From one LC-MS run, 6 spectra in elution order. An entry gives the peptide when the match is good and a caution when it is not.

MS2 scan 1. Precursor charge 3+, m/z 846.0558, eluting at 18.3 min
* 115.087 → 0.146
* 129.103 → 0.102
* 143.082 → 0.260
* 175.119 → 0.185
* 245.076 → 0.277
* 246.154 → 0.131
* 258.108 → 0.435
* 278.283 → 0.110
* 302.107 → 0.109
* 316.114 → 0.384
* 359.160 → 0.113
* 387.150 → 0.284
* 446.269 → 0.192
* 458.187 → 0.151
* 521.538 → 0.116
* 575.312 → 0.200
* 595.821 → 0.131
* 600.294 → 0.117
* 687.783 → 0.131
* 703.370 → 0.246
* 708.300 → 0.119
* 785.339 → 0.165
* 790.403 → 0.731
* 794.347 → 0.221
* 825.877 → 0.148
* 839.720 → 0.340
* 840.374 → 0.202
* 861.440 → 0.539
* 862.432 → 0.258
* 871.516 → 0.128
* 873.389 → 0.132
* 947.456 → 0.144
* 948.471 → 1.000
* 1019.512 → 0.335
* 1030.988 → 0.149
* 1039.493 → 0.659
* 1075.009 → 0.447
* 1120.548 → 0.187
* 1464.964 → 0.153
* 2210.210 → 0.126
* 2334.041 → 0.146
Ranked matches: {"AADEAGQK(gg)DKDGDTASASQETVAR at M+1": 0.85, "AADEAGQKDK(gg)DGDTASASQETVAR at M+1": 0.15}
Too few site-determining ions to place the modification firmly.
Formula: C99H163N33O45
Measured neutral mass: 2535.146 Da (M+1 peak)
Peak labels for the leading candidate:
* 115.087 → 0.146 = a2
* 129.103 → 0.102 = unknown
* 143.082 → 0.260 = b2
* 175.119 → 0.185 = y1
* 245.076 → 0.277 = DE internal
* 246.154 → 0.131 = y2
* 258.108 → 0.435 = b3
* 278.283 → 0.110 = unknown
* 302.107 → 0.109 = unknown
* 316.114 → 0.384 = ADE internal
* 359.160 → 0.113 = unknown
* 387.150 → 0.284 = b4
* 446.269 → 0.192 = y4
* 458.187 → 0.151 = b5
* 521.538 → 0.116 = unknown
* 575.312 → 0.200 = y5
* 595.821 → 0.131 = unknown
* 600.294 → 0.117 = unknown
* 687.783 → 0.131 = unknown
* 703.370 → 0.246 = y6
* 708.300 → 0.119 = b13++
* 785.339 → 0.165 = b15-H2O++
* 790.403 → 0.731 = y7
* 794.347 → 0.221 = b15++
* 825.877 → 0.148 = y16++
* 839.720 → 0.340 = p-H2O+++
* 840.374 → 0.202 = unknown
* 861.440 → 0.539 = y8
* 862.432 → 0.258 = unknown
* 871.516 → 0.128 = unknown
* 873.389 → 0.132 = b17++
* 947.456 → 0.144 = unknown
* 948.471 → 1.000 = y9
* 1019.512 → 0.335 = y10
* 1030.988 → 0.149 = y19-NH3++
* 1039.493 → 0.659 = y19++
* 1075.009 → 0.447 = y20++
* 1120.548 → 0.187 = y11
* 1464.964 → 0.153 = unknown
* 2210.210 → 0.126 = unknown
* 2334.041 → 0.146 = unknown

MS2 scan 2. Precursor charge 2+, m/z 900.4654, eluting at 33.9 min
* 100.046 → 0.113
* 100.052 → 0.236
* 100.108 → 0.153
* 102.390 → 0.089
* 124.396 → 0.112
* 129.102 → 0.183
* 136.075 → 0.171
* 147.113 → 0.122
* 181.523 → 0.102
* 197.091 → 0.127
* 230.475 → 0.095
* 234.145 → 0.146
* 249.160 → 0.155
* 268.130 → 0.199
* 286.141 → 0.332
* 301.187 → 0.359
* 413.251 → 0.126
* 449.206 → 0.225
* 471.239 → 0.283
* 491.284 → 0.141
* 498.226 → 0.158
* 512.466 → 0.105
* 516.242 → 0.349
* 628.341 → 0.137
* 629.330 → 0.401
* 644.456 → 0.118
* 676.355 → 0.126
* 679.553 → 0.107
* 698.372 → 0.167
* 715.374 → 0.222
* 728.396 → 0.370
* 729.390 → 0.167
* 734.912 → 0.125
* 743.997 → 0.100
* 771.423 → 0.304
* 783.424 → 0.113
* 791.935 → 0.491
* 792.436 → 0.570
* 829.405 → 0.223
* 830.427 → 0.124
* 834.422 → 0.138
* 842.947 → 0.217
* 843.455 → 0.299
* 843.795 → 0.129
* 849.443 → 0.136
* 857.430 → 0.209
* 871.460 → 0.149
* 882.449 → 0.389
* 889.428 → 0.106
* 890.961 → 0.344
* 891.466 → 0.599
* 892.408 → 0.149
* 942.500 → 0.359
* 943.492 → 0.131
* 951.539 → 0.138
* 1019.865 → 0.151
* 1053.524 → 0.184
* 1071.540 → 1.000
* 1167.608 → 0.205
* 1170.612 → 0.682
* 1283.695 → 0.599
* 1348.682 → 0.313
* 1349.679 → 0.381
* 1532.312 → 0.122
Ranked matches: {"TDGK(gg)LVELNSHGSLSK at M+1": 0.99}
Formula: C75H127N23O28
Measured neutral mass: 1798.916 Da (M+1 peak)
Peak labels:
* 100.046 → 0.113 = unknown
* 100.052 → 0.236 = unknown
* 100.108 → 0.153 = unknown
* 102.390 → 0.089 = unknown
* 124.396 → 0.112 = unknown
* 129.102 → 0.183 = y1-H2O
* 136.075 → 0.171 = unknown
* 147.113 → 0.122 = y1
* 181.523 → 0.102 = unknown
* 197.091 → 0.127 = unknown
* 230.475 → 0.095 = unknown
* 234.145 → 0.146 = y2
* 249.160 → 0.155 = unknown
* 268.130 → 0.199 = unknown
* 286.141 → 0.332 = unknown
* 301.187 → 0.359 = unknown
* 413.251 → 0.126 = GK(gg)L internal
* 449.206 → 0.225 = unknown
* 471.239 → 0.283 = unknown
* 491.284 → 0.141 = y5
* 498.226 → 0.158 = b4-H2O
* 512.466 → 0.105 = unknown
* 516.242 → 0.349 = b4
* 628.341 → 0.137 = y6
* 629.330 → 0.401 = b5
* 644.456 → 0.118 = unknown
* 676.355 → 0.126 = unknown
* 679.553 → 0.107 = unknown
* 698.372 → 0.167 = unknown
* 715.374 → 0.222 = y7
* 728.396 → 0.370 = b6
* 729.390 → 0.167 = unknown
* 734.912 → 0.125 = unknown
* 743.997 → 0.100 = unknown
* 771.423 → 0.304 = unknown
* 783.424 → 0.113 = y14-NH3++
* 791.935 → 0.491 = y14++
* 792.436 → 0.570 = y14++ isotope
* 829.405 → 0.223 = y8
* 830.427 → 0.124 = unknown
* 834.422 → 0.138 = unknown
* 842.947 → 0.217 = unknown
* 843.455 → 0.299 = unknown
* 843.795 → 0.129 = unknown
* 849.443 → 0.136 = y15++
* 857.430 → 0.209 = b7
* 871.460 → 0.149 = unknown
* 882.449 → 0.389 = unknown
* 889.428 → 0.106 = unknown
* 890.961 → 0.344 = p-H2O++
* 891.466 → 0.599 = p-NH3++
* 892.408 → 0.149 = unknown
* 942.500 → 0.359 = y9
* 943.492 → 0.131 = unknown
* 951.539 → 0.138 = unknown
* 1019.865 → 0.151 = unknown
* 1053.524 → 0.184 = y10-H2O
* 1071.540 → 1.000 = y10
* 1167.608 → 0.205 = unknown
* 1170.612 → 0.682 = y11
* 1283.695 → 0.599 = y12
* 1348.682 → 0.313 = unknown
* 1349.679 → 0.381 = unknown
* 1532.312 → 0.122 = unknown

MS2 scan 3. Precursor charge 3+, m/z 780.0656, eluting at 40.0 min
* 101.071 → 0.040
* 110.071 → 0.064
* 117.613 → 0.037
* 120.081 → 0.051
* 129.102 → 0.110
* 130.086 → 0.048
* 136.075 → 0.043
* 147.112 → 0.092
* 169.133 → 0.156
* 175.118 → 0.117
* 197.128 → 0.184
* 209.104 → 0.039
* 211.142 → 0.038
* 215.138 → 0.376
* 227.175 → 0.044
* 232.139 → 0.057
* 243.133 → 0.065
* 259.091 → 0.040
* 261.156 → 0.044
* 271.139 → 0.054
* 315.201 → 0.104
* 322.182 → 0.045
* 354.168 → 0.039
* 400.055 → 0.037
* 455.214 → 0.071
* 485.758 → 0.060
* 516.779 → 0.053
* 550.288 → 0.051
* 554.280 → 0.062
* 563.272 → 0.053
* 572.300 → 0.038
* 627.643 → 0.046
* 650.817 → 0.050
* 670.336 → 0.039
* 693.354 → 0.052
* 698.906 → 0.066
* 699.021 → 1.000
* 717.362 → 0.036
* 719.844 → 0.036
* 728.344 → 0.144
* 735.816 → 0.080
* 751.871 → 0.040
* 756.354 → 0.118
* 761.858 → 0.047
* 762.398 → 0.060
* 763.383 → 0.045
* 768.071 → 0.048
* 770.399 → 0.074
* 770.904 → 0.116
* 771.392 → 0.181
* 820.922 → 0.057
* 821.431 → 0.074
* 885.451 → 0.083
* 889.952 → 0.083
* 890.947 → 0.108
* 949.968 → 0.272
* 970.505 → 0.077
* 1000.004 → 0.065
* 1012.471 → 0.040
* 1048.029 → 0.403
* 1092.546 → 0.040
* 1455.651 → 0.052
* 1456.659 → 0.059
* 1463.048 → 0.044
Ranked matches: {"EIPVEEVK(gg)AEEPAKTEEPAK at M+1": 0.90}
Formula: C101H165N25O38
Measured neutral mass: 2337.175 Da (M+1 peak)
Peak labels:
* 101.071 → 0.040 = unknown
* 110.071 → 0.064 = unknown
* 117.613 → 0.037 = unknown
* 120.081 → 0.051 = unknown
* 129.102 → 0.110 = y1-H2O
* 130.086 → 0.048 = y1-NH3
* 136.075 → 0.043 = unknown
* 147.112 → 0.092 = y1
* 169.133 → 0.156 = unknown
* 175.118 → 0.117 = unknown
* 197.128 → 0.184 = unknown
* 209.104 → 0.039 = unknown
* 211.142 → 0.038 = unknown
* 215.138 → 0.376 = a2
* 227.175 → 0.044 = unknown
* 232.139 → 0.057 = unknown
* 243.133 → 0.065 = b2
* 259.091 → 0.040 = unknown
* 261.156 → 0.044 = unknown
* 271.139 → 0.054 = unknown
* 315.201 → 0.104 = y3
* 322.182 → 0.045 = unknown
* 354.168 → 0.039 = unknown
* 400.055 → 0.037 = unknown
* 455.214 → 0.071 = PVEE internal
* 485.758 → 0.060 = y9++
* 516.779 → 0.053 = unknown
* 550.288 → 0.051 = y10++
* 554.280 → 0.062 = PVEEV internal
* 563.272 → 0.053 = unknown
* 572.300 → 0.038 = unknown
* 627.643 → 0.046 = unknown
* 650.817 → 0.050 = unknown
* 670.336 → 0.039 = unknown
* 693.354 → 0.052 = unknown
* 698.906 → 0.066 = unknown
* 699.021 → 1.000 = y18+++
* 717.362 → 0.036 = unknown
* 719.844 → 0.036 = unknown
* 728.344 → 0.144 = unknown
* 735.816 → 0.080 = unknown
* 751.871 → 0.040 = unknown
* 756.354 → 0.118 = unknown
* 761.858 → 0.047 = unknown
* 762.398 → 0.060 = y13-H2O++
* 763.383 → 0.045 = unknown
* 768.071 → 0.048 = unknown
* 770.399 → 0.074 = unknown
* 770.904 → 0.116 = unknown
* 771.392 → 0.181 = y13++
* 820.922 → 0.057 = y14++
* 821.431 → 0.074 = y14++ isotope
* 885.451 → 0.083 = y15++
* 889.952 → 0.083 = unknown
* 890.947 → 0.108 = unknown
* 949.968 → 0.272 = y16++
* 970.505 → 0.077 = y9
* 1000.004 → 0.065 = unknown
* 1012.471 → 0.040 = unknown
* 1048.029 → 0.403 = y18++
* 1092.546 → 0.040 = b9-NH3
* 1455.651 → 0.052 = unknown
* 1456.659 → 0.059 = unknown
* 1463.048 → 0.044 = unknown

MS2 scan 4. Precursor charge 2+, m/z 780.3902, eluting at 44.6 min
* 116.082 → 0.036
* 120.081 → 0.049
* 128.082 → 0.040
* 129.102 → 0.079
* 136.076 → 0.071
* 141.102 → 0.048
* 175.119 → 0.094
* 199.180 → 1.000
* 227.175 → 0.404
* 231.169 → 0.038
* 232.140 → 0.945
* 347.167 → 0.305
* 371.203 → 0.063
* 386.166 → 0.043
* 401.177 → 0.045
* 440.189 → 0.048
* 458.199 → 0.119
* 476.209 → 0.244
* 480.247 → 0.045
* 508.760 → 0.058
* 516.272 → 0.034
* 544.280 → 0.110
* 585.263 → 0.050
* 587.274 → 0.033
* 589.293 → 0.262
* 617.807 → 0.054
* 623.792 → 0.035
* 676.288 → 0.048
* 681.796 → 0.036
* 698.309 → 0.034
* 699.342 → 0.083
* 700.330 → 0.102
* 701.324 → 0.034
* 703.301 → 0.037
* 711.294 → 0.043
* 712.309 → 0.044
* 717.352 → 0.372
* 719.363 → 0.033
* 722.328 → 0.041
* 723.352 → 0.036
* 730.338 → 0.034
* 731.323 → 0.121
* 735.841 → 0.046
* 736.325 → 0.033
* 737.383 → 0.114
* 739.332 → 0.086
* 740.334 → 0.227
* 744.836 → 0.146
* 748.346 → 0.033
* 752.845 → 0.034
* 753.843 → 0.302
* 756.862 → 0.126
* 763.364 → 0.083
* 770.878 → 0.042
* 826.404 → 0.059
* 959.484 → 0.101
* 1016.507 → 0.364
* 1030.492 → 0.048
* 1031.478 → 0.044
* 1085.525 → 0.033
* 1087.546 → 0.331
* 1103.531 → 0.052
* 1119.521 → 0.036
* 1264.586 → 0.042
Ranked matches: {"K(gg)GN(deam)IELGGSLEDGR": 0.25}
Measured neutral mass: 1558.766 Da
Peak labels:
* 116.082 → 0.036 = unknown
* 120.081 → 0.049 = unknown
* 128.082 → 0.040 = unknown
* 129.102 → 0.079 = unknown
* 136.076 → 0.071 = unknown
* 141.102 → 0.048 = unknown
* 175.119 → 0.094 = y1
* 199.180 → 1.000 = unknown
* 227.175 → 0.404 = unknown
* 231.169 → 0.038 = unknown
* 232.140 → 0.945 = y2
* 347.167 → 0.305 = y3
* 371.203 → 0.063 = unknown
* 386.166 → 0.043 = unknown
* 401.177 → 0.045 = unknown
* 440.189 → 0.048 = unknown
* 458.199 → 0.119 = y4-H2O
* 476.209 → 0.244 = y4
* 480.247 → 0.045 = unknown
* 508.760 → 0.058 = unknown
* 516.272 → 0.034 = unknown
* 544.280 → 0.110 = unknown
* 585.263 → 0.050 = unknown
* 587.274 → 0.033 = unknown
* 589.293 → 0.262 = y5
* 617.807 → 0.054 = unknown
* 623.792 → 0.035 = unknown
* 676.288 → 0.048 = unknown
* 681.796 → 0.036 = unknown
* 698.309 → 0.034 = unknown
* 699.342 → 0.083 = unknown
* 700.330 → 0.102 = unknown
* 701.324 → 0.034 = unknown
* 703.301 → 0.037 = unknown
* 711.294 → 0.043 = unknown
* 712.309 → 0.044 = unknown
* 717.352 → 0.372 = unknown
* 719.363 → 0.033 = unknown
* 722.328 → 0.041 = unknown
* 723.352 → 0.036 = unknown
* 730.338 → 0.034 = unknown
* 731.323 → 0.121 = unknown
* 735.841 → 0.046 = unknown
* 736.325 → 0.033 = unknown
* 737.383 → 0.114 = unknown
* 739.332 → 0.086 = unknown
* 740.334 → 0.227 = unknown
* 744.836 → 0.146 = unknown
* 748.346 → 0.033 = unknown
* 752.845 → 0.034 = unknown
* 753.843 → 0.302 = unknown
* 756.862 → 0.126 = unknown
* 763.364 → 0.083 = unknown
* 770.878 → 0.042 = unknown
* 826.404 → 0.059 = unknown
* 959.484 → 0.101 = unknown
* 1016.507 → 0.364 = unknown
* 1030.492 → 0.048 = unknown
* 1031.478 → 0.044 = unknown
* 1085.525 → 0.033 = unknown
* 1087.546 → 0.331 = unknown
* 1103.531 → 0.052 = unknown
* 1119.521 → 0.036 = unknown
* 1264.586 → 0.042 = unknown

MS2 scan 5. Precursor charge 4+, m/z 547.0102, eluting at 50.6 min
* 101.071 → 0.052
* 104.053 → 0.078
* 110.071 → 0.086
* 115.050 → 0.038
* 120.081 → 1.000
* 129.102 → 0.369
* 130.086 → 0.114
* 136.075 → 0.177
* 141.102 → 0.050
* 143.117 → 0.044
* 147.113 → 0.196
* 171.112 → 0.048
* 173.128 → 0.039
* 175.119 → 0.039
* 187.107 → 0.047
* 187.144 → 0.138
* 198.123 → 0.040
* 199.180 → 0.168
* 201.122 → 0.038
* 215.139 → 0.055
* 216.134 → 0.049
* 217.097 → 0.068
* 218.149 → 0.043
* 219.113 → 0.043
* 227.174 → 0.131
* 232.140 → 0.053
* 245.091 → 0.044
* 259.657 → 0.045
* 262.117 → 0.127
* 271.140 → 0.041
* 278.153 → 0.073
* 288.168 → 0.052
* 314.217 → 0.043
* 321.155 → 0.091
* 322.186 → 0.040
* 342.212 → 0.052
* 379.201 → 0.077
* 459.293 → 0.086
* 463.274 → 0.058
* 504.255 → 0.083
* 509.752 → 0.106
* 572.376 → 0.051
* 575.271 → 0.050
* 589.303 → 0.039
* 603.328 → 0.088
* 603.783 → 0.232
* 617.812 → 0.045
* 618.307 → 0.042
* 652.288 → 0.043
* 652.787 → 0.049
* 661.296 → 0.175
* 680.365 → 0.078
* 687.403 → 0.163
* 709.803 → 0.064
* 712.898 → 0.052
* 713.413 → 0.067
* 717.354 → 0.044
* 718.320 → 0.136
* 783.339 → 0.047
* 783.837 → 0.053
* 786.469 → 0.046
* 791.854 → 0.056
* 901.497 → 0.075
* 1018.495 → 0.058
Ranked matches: {"FNK(gg)VFNN(deam)GMSNHSTITMK": 0.90}
Formula: C93H145N27O30S2
Error: +1.1 ppm
Measured neutral mass: 2184.012 Da
Peak labels:
* 101.071 → 0.052 = unknown
* 104.053 → 0.078 = M immonium
* 110.071 → 0.086 = H immonium
* 115.050 → 0.038 = unknown
* 120.081 → 1.000 = F immonium
* 129.102 → 0.369 = y1-H2O
* 130.086 → 0.114 = y1-NH3
* 136.075 → 0.177 = unknown
* 141.102 → 0.050 = unknown
* 143.117 → 0.044 = unknown
* 147.113 → 0.196 = y1
* 171.112 → 0.048 = unknown
* 173.128 → 0.039 = unknown
* 175.119 → 0.039 = unknown
* 187.107 → 0.047 = unknown
* 187.144 → 0.138 = TI-CO internal
* 198.123 → 0.040 = unknown
* 199.180 → 0.168 = unknown
* 201.122 → 0.038 = unknown
* 215.139 → 0.055 = TI internal
* 216.134 → 0.049 = unknown
* 217.097 → 0.068 = unknown
* 218.149 → 0.043 = unknown
* 219.113 → 0.043 = unknown
* 227.174 → 0.131 = unknown
* 232.140 → 0.053 = unknown
* 245.091 → 0.044 = b2-NH3
* 259.657 → 0.045 = unknown
* 262.117 → 0.127 = b2
* 271.140 → 0.041 = unknown
* 278.153 → 0.073 = y2
* 288.168 → 0.052 = y5-H2O++
* 314.217 → 0.043 = K(gg)V-CO internal
* 321.155 → 0.091 = unknown
* 322.186 → 0.040 = unknown
* 342.212 → 0.052 = K(gg)V internal
* 379.201 → 0.077 = y3
* 459.293 → 0.086 = unknown
* 463.274 → 0.058 = unknown
* 504.255 → 0.083 = b3
* 509.752 → 0.106 = y9++
* 572.376 → 0.051 = unknown
* 575.271 → 0.050 = y10++
* 589.303 → 0.039 = unknown
* 603.328 → 0.088 = b4
* 603.783 → 0.232 = y11++
* 617.812 → 0.045 = unknown
* 618.307 → 0.042 = unknown
* 652.288 → 0.043 = y12-H2O++
* 652.787 → 0.049 = y12-NH3++
* 661.296 → 0.175 = y12++
* 680.365 → 0.078 = y6
* 687.403 → 0.163 = unknown
* 709.803 → 0.064 = y13-NH3++
* 712.898 → 0.052 = unknown
* 713.413 → 0.067 = unknown
* 717.354 → 0.044 = unknown
* 718.320 → 0.136 = y13++
* 783.339 → 0.047 = y14-NH3++
* 783.837 → 0.053 = y14-NH3++ isotope
* 786.469 → 0.046 = unknown
* 791.854 → 0.056 = y14++
* 901.497 → 0.075 = unknown
* 1018.495 → 0.058 = y9

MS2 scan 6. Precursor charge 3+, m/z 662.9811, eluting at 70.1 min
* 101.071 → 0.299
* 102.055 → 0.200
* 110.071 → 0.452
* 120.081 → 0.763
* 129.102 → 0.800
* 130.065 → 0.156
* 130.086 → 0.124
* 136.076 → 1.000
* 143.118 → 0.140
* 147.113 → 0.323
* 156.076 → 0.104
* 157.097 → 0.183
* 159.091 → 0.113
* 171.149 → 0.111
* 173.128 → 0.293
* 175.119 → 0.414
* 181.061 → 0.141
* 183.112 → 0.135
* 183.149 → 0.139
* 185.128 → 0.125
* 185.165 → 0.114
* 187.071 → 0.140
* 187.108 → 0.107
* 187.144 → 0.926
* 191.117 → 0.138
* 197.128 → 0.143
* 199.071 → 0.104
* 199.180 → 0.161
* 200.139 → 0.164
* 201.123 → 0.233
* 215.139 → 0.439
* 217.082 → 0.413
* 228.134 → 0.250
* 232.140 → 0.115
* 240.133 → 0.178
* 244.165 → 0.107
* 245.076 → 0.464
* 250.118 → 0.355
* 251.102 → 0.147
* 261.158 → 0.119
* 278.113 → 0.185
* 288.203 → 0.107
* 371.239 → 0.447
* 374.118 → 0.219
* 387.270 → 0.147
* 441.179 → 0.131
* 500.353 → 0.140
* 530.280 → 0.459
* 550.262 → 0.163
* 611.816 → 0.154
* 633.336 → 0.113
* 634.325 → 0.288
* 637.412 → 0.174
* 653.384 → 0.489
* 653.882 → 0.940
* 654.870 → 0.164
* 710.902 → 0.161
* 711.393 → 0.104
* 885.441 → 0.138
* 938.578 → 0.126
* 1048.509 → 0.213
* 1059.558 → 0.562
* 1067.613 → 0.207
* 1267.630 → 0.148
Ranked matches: {"DEEINYYPSK(gg)FDPVR at M+1": 0.98}
Formula: C89H128N22O30
Measured neutral mass: 1985.921 Da (M+1 peak)
Peak labels:
* 101.071 → 0.299 = unknown
* 102.055 → 0.200 = E immonium
* 110.071 → 0.452 = unknown
* 120.081 → 0.763 = F immonium
* 129.102 → 0.800 = unknown
* 130.065 → 0.156 = unknown
* 130.086 → 0.124 = unknown
* 136.076 → 1.000 = Y immonium
* 143.118 → 0.140 = unknown
* 147.113 → 0.323 = unknown
* 156.076 → 0.104 = unknown
* 157.097 → 0.183 = unknown
* 159.091 → 0.113 = unknown
* 171.149 → 0.111 = unknown
* 173.128 → 0.293 = unknown
* 175.119 → 0.414 = y1
* 181.061 → 0.141 = unknown
* 183.112 → 0.135 = unknown
* 183.149 → 0.139 = unknown
* 185.128 → 0.125 = unknown
* 185.165 → 0.114 = unknown
* 187.071 → 0.140 = unknown
* 187.108 → 0.107 = unknown
* 187.144 → 0.926 = unknown
* 191.117 → 0.138 = unknown
* 197.128 → 0.143 = unknown
* 199.071 → 0.104 = unknown
* 199.180 → 0.161 = unknown
* 200.139 → 0.164 = unknown
* 201.123 → 0.233 = unknown
* 215.139 → 0.439 = unknown
* 217.082 → 0.413 = a2
* 228.134 → 0.250 = unknown
* 232.140 → 0.115 = unknown
* 240.133 → 0.178 = unknown
* 244.165 → 0.107 = unknown
* 245.076 → 0.464 = b2
* 250.118 → 0.355 = unknown
* 251.102 → 0.147 = unknown
* 261.158 → 0.119 = unknown
* 278.113 → 0.185 = unknown
* 288.203 → 0.107 = unknown
* 371.239 → 0.447 = y3
* 374.118 → 0.219 = b3
* 387.270 → 0.147 = unknown
* 441.179 → 0.131 = NYY internal
* 500.353 → 0.140 = unknown
* 530.280 → 0.459 = y8++
* 550.262 → 0.163 = unknown
* 611.816 → 0.154 = y9++
* 633.336 → 0.113 = y5
* 634.325 → 0.288 = unknown
* 637.412 → 0.174 = unknown
* 653.384 → 0.489 = unknown
* 653.882 → 0.940 = unknown
* 654.870 → 0.164 = unknown
* 710.902 → 0.161 = unknown
* 711.393 → 0.104 = unknown
* 885.441 → 0.138 = unknown
* 938.578 → 0.126 = unknown
* 1048.509 → 0.213 = unknown
* 1059.558 → 0.562 = y8
* 1067.613 → 0.207 = unknown
* 1267.630 → 0.148 = unknown

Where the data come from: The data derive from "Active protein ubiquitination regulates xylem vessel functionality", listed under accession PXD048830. In terms of species, the sample is from Arabidopsis thaliana. Arabidopsis seedlings carrying inducible VND7-VP16-GR, vector control, and seiv6 or seiv9 suppressor mutants were treated with dexamethasone or DMSO for 6 h. Ubiquitinated peptides were enriched and profiled to see how VND7 induction changes ubiquitination and how seiv mutations disturb it. Experimental condition: material: seedling; treatment: dexamethasone (DEX); dose: 10 uM; time: 6 h; medium: Murashige and Skoog medium; extract: ubiquitin remnant (K-ε-GG) peptide immunoprecipitation. The protein sample was treated with trypsin for digestion. The mass spectrometer used was Q Exactive Plus, with HCD as the fragmentation method.